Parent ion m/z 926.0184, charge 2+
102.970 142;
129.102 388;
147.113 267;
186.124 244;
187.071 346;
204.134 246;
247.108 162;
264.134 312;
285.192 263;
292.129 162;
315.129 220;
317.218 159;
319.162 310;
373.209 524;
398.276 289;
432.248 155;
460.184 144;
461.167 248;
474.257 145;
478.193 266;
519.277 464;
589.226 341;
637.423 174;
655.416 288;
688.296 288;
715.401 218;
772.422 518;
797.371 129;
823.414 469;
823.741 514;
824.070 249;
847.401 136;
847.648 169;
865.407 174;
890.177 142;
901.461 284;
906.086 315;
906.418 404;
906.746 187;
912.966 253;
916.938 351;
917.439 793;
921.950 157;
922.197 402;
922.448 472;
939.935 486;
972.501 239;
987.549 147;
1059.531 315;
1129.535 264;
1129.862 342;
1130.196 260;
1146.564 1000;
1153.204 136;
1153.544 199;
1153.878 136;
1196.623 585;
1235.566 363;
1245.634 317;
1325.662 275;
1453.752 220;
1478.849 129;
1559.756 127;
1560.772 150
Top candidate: GKVIKEPSLYVYTPEK (very high, 99%)
Modifications: none; Elemental formula: C87H139N19O25; Calculated monoisotopic mass: 1850.0190 Da; Backbone bonds with an ion: 8 of 15; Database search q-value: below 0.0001; From protein: Prepilin-type N-terminal cleavage/methylation domain-containing protein (Amuc_1524, B2ULF8); Species: Akkermansia muciniphila
Peak identities:
129.102 y1-H2O
147.113 y1
186.124 b2
285.192 b3
373.209 y3
398.276 b4
474.257 y4
655.416 b6
1196.623 y10
1325.662 y11
1453.752 y12

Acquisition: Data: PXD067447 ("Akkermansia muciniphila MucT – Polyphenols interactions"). The sample was sourced from Akkermansia muciniphila ATCC BAA-835. Conditions of this sample: strain: MucT (ATCC BAA-835); material: cells; medium: basal medium; treatment: vehicle control; time: 21 h. The enzyme used for digestion was trypsin. The instrument in this experiment was Orbitrap Exploris 480; ions were fragmented by HCD.